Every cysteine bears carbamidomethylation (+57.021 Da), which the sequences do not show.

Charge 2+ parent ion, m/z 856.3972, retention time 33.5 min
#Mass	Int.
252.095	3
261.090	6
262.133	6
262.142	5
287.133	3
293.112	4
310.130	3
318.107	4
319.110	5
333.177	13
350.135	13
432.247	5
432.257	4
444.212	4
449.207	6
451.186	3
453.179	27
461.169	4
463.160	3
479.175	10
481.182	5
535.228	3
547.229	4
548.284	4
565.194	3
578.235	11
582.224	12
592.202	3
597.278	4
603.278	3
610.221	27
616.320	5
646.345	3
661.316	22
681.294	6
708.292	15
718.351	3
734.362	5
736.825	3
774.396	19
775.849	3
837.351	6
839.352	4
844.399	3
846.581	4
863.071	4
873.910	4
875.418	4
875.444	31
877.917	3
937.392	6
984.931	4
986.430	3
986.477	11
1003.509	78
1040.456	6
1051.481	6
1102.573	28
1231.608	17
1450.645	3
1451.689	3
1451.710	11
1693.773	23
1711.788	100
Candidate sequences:
* MEGYEVQTLNDVADK: 99%
Mods: none; Formula: C72H114N18O28S; Calculated mass: 1710.7771 Da; Explained intensity: 74%; Measured neutral mass: 1710.780 Da; Peptide ends: one end was not made by the enzyme; Stretches of unproven order: M1-E2, N10-D11, D14-K15
Fragment assignments: 261.090 b2; 262.142 y2; 293.112 internal YE; 318.107 b3; 333.177 y3; 350.135 internal EGY; 432.247 y4; 444.212 internal TLND; 449.207 internal GYEV; 453.179 a4; 463.160 b4-H2O; 479.175 internal EGYE; 481.182 b4; 582.224 a5; 592.202 b5-H2O; 610.221 b5; 616.320 y11++; 661.316 y6; 774.396 y7; 837.351 b7; 875.444 y8; 986.477 y9-NH3; 1003.509 y9; 1051.481 b9; 1102.573 y10; 1231.608 y11; 1450.645 b13; 1451.710 y13; 1711.788 p

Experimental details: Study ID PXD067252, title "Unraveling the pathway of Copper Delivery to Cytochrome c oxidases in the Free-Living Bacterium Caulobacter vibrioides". Sample: Caulobacter vibrioides NA1000. Sample details: strain: NA1000; material: whole cells. The digesting enzyme was trypsin. Source instrument: timsTOF Pro.